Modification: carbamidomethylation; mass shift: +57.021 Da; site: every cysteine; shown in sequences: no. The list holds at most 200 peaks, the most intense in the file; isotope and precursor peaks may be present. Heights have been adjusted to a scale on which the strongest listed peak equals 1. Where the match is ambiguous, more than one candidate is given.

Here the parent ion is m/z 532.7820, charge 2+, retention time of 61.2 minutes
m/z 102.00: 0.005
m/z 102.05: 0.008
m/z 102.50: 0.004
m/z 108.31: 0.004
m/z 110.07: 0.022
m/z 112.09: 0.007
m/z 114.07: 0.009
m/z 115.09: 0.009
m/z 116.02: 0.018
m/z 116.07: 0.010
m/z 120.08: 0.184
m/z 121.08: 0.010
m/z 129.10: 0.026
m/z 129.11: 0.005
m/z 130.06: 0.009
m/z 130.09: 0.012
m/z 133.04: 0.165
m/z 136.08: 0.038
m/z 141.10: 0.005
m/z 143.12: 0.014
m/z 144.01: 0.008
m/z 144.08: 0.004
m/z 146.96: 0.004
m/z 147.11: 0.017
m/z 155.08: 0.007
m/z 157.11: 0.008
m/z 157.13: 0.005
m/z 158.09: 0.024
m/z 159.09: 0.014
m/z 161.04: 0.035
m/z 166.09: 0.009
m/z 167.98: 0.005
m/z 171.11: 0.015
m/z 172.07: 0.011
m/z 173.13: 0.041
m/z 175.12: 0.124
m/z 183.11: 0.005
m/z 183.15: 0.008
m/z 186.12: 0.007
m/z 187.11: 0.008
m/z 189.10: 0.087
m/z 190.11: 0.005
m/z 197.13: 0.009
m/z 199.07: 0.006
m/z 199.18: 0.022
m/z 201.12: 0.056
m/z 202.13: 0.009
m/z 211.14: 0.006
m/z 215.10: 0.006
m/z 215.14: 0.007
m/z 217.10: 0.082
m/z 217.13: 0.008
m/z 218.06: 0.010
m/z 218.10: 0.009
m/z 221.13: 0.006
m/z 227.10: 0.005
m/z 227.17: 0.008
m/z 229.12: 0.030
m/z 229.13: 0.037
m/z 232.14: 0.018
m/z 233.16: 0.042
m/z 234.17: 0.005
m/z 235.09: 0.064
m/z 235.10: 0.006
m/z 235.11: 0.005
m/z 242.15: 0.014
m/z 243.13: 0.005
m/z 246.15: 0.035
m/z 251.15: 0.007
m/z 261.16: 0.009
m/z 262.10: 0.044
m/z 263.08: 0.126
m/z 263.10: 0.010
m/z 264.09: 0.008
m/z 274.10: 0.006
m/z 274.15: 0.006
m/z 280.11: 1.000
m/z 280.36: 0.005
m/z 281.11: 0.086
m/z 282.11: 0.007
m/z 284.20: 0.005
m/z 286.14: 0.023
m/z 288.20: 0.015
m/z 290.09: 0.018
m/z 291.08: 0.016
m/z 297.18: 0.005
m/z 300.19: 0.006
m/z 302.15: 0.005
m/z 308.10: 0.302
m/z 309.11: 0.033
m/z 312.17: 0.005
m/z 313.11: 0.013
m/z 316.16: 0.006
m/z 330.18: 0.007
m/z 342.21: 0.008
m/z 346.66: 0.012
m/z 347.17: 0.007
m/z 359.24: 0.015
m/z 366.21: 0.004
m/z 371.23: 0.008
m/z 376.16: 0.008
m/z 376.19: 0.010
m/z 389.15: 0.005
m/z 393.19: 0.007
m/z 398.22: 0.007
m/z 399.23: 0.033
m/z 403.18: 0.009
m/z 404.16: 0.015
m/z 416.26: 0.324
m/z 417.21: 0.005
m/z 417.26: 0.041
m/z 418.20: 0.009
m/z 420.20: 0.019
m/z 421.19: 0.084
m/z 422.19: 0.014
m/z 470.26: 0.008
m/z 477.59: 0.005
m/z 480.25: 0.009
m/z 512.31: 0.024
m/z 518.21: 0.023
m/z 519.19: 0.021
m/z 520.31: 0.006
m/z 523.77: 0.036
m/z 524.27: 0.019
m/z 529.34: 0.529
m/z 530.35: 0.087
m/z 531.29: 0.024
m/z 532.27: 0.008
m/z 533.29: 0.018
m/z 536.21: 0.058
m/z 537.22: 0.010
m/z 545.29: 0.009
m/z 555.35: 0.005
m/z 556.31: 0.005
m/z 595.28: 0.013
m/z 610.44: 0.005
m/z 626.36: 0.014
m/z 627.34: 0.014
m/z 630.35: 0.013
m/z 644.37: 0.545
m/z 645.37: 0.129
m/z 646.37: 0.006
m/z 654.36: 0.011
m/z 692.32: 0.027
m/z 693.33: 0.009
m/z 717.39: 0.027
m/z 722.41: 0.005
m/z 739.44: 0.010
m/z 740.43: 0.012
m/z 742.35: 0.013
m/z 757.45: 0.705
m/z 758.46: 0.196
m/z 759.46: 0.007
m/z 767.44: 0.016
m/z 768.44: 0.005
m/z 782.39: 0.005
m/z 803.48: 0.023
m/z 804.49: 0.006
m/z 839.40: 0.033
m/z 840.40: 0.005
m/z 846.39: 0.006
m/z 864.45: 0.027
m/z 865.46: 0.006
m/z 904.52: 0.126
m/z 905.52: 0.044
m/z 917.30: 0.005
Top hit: CFLDIGLAR, 99%
Modifications: only the fixed ones
Molecular formula: C47H77N13O13S
Monoisotopic mass: 1063.5485 Da
Mass error: +0.9 ppm
Share of listed intensity explained: 78%
Cleavages seen: 8 of 8
What each peak is: immonium R-NH3 (112.09), immonium F (120.08), immonium F 13C (121.08), immonium R (129.11), a1 (133.04), int. IG-CO (143.12), y1-H2O (157.11), y1-NH3 (158.09), int. IG (171.11), y1 (175.12), int. LD-CO (201.12), int. LD-CO 13C (202.13), int. LD (229.12), y2-NH3 (229.13), int. FL-CO (233.16), int. FL-CO 13C (234.17), int. GLA (242.15), y2 (246.15), int. FL (261.16), a2 (280.11), a2 13C (281.11), int. IGL (284.20), int. DIG (286.14), b2-H2O (290.09), b2 (308.10), b2 13C (309.11), y3-NH3 (342.21), y3 (359.24), int. FLD (376.19), a3 (393.19), y4-NH3 (399.23), b3-H2O (403.18), y4 (416.26), y4 13C (417.26), b3 (421.19), b3 13C (422.19), y5-NH3 (512.31), b4-H2O (518.21), p-H2O++ (523.77), p-H2O++ 13C (524.27), y5 (529.34), y5 13C (530.35), b4 (536.21), b4 13C (537.22), y6-H2O (626.36), y6-NH3 (627.34), y6 (644.37), y6 13C (645.37), y6 13C2 (646.37), y7-H2O (739.44), y7-NH3 (740.43), y7 (757.45), y7 13C (758.46), y7 13C2 (759.46), y8 (904.52), y8 13C (905.52)

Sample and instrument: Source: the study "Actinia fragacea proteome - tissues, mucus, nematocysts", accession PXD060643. Sample source (organism): Actinia fragacea. The sample: material: nematocysts; extract: SDT buffer protein extract, trypsin digest. Cleavage enzyme: trypsin. Instrument of acquisition: Q Exactive HF.